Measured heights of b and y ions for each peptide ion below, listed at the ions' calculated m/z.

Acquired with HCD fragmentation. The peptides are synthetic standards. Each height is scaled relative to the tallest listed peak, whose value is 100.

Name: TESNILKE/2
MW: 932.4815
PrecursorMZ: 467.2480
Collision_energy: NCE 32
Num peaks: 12
148.06 21 y1
231.10 75 b2
276.16 100 y2
318.13 6 b3
389.24 46 y3
432.17 11 b4
502.32 13 y4
545.26 12 b5
616.37 12 y5
658.34 4 b6
703.40 86 y6
832.44 14 y7

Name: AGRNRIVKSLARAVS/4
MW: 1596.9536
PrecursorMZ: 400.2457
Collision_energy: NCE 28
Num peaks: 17
106.05 43 y1
278.16 11 b5²⁺
308.69 2 y6²⁺
328.20 21 b9³⁺
334.70 6 b6²⁺
365.90 9 b10³⁺
384.24 21 b7²⁺
400.59 4 y11³⁺
432.26 15 y4
441.61 51 b12³⁺
448.28 100 b8²⁺
465.29 60 b13³⁺
491.80 11 b9²⁺
498.31 100 b14³⁺
503.29 87 y5
616.38 17 y6
703.41 9 y7

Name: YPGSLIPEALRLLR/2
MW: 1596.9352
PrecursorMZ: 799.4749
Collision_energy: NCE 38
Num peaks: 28
175.12 69 y1
261.12 16 b2
288.20 6 y2
318.14 14 b3
401.29 11 y3
405.18 24 b4
484.31 36 y8²⁺
518.26 28 b5
540.85 10 y9²⁺
557.39 4 y4
597.39 6 y10²⁺
631.34 11 b6
640.91 6 y11²⁺
669.42 12 y12²⁺
712.42 1 b13²⁺
717.94 80 y13²⁺
741.51 18 y6
857.44 2 b8
870.55 4 y7
967.60 100 y8
1080.69 14 y9
1193.77 5 y10
1197.66 2 b11
1280.80 4 y11
1310.75 2 b12
1337.83 12 y12
1423.83 6 b13
1434.88 1 y13

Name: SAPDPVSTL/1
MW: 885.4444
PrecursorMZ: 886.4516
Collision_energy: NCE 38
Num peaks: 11
132.10 4 y1
159.08 18 b2
233.15 24 y2
256.13 13 b3
320.18 29 y3
371.16 11 b4
468.21 11 b5
516.30 100 y5
567.28 7 b6
631.33 9 y6
728.38 11 y7

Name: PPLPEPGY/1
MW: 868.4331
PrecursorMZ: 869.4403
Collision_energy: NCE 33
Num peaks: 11
182.08 4 y1
195.11 7 b2
239.10 4 y2
308.20 27 b3
336.16 100 y3
405.25 9 b4
534.29 50 b5
562.25 28 y5
675.33 5 y6
688.37 2 b7
772.39 7 y7

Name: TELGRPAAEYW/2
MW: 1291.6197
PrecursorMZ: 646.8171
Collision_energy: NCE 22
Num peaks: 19
205.10 66 y1
231.10 40 b2
344.18 8 b3
368.16 55 y2
463.24 15 b9²⁺
497.20 5 y3
531.77 9 y9²⁺
544.77 38 b10²⁺
557.30 21 b5
568.24 4 y4
596.29 2 y10²⁺
725.39 9 b7
736.33 16 y6
796.43 17 b8
892.43 2 y7
925.47 83 b9
949.45 22 y8
1062.54 43 y9
1088.54 100 b10